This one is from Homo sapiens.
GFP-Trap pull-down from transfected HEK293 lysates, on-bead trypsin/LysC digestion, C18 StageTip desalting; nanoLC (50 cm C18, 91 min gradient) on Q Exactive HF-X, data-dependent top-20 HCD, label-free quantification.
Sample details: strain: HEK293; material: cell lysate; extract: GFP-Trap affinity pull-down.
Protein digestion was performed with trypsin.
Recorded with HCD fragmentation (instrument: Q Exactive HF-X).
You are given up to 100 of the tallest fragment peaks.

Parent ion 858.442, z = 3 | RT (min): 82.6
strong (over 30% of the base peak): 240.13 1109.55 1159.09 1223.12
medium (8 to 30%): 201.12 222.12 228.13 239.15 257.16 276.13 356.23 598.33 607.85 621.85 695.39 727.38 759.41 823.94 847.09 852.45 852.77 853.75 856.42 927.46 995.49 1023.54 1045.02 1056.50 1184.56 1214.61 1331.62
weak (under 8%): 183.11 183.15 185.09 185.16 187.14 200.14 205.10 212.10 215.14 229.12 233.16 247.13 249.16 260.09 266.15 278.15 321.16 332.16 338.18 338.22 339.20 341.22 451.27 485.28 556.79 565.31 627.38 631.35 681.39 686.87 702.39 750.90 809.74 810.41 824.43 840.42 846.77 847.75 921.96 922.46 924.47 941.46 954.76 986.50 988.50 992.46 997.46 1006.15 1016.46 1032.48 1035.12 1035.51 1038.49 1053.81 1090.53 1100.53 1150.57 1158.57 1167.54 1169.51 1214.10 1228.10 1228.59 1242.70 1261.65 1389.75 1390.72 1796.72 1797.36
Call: KQVEVFRQNLFQEAEEFLYR (confident, 99%)
Elemental formula: C118H177N31O34 | Monoisotopic mass: 2572.3074 Da | Intensity explained: 71% | Backbone bonds with an ion: 16 of 19 | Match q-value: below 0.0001 | Protein: Proteasome activator complex subunit 2 (PSME2, Q9UL46) | Location: 15-34 | Neutral mass: 2572.304 Da | Order taken from the database: R7-N9, Y19-R20
Assignments:
* 338.18 = y2
* 451.27 = y3
* 598.33 = y4
* 727.38 = y5
* 856.42 = y6
* 927.46 = y7
* 1056.50 = y8
* 1184.56 = y9
* 1331.62 = y10
* 921.96 = y14^2+
* 995.49 = y15^2+
* 1045.02 = y16^2+
* 1109.55 = y17^2+
* 1159.09 = y18^2+
* 1223.12 = y19^2+
* 257.16 = b2
* 356.23 = b3
* 485.28 = b4
* 565.31 = b9^2+
* 1242.70 = b10
* 621.85 = b10^2+
* 695.39 = b11^2+
* 759.41 = b12^2+
* 823.94 = b13^2+
* 988.50 = b16^2+
* 321.16 = y2-NH3
* 1038.49 = y8-H2O
* 1167.54 = y9-NH3
* 986.50 = y15-H2O^2+
* 1100.53 = y17-H2O^2+
* 1150.57 = y18-NH3^2+
* 1214.10 = y19-H2O^2+
* 1214.61 = y19-NH3^2+
* 239.15 = b2-H2O
* 240.13 = b2-NH3
* 338.22 = b3-H2O
* 339.20 = b3-NH3
* 556.79 = b9-NH3^2+
* 686.87 = b11-NH3^2+
* 750.90 = b12-NH3^2+
* 852.45 = precursor-H2O^3+
* 852.77 = precursor-NH3^3+
* 200.14 = internal QV-CO
* 201.12 = internal VE-CO
* 228.13 = internal QV
* 229.12 = internal VE
* 276.13 = internal FQ
* 922.46 = y14^2+ iso1